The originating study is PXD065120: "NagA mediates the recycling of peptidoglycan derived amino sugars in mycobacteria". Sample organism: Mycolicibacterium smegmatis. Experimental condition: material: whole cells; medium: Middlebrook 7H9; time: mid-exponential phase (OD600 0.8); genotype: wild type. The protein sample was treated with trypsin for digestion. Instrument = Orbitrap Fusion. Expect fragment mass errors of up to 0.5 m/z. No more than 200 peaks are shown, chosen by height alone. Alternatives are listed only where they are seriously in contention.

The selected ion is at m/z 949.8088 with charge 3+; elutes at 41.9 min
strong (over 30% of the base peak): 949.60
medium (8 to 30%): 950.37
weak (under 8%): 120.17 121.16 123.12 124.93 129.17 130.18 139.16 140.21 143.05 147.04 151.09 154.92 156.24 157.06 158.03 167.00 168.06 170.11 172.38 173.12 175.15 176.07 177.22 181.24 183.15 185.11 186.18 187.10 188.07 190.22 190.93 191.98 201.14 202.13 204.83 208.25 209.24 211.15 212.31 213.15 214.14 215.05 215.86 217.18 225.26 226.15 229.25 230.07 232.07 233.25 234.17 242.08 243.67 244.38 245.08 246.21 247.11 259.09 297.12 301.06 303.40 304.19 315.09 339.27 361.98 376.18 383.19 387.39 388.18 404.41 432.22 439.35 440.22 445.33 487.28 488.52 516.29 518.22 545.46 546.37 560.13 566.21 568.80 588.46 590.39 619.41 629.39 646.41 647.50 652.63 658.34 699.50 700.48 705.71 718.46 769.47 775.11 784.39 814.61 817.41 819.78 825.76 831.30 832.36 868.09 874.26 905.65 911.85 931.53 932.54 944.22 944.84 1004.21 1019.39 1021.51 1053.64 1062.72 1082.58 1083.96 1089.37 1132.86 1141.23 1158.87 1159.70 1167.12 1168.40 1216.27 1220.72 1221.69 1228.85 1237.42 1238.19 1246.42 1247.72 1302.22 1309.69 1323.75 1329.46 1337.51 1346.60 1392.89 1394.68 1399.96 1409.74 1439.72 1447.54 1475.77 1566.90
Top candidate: DLKPLSAVNDRNDYAGPGTGYRPSGAR, 99%
Error: -0.5 ppm; Share of listed intensity explained: 9%; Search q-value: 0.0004; Source protein: Diol/glycerol dehydratase large subunit domain-containing protein (MSMEI_1510, I7FGK5); Precursor neutral mass: 2846.405 Da; Residues whose order the peaks leave open: L2-K3, P4-L5, S6-D10, Y14-R22, P23-S24
Fragment ions: 175.15: y1, 201.14: a2, 211.15: b2-H2O, 246.21: y2, 303.40: y3, 339.27: b3-H2O, 487.28: y5, 705.71: y14^2+, 819.78: y16^2+, 831.30: y24^3+, 911.85: y26^3+, 944.22: precursor-H2O^3+, 1053.64: b10, 1141.23: y22^2+, 1220.72: b23-H2O^2+, 1246.42: y24^2+, 1323.75: b12, 1337.51: b26^2+, 1409.74: y14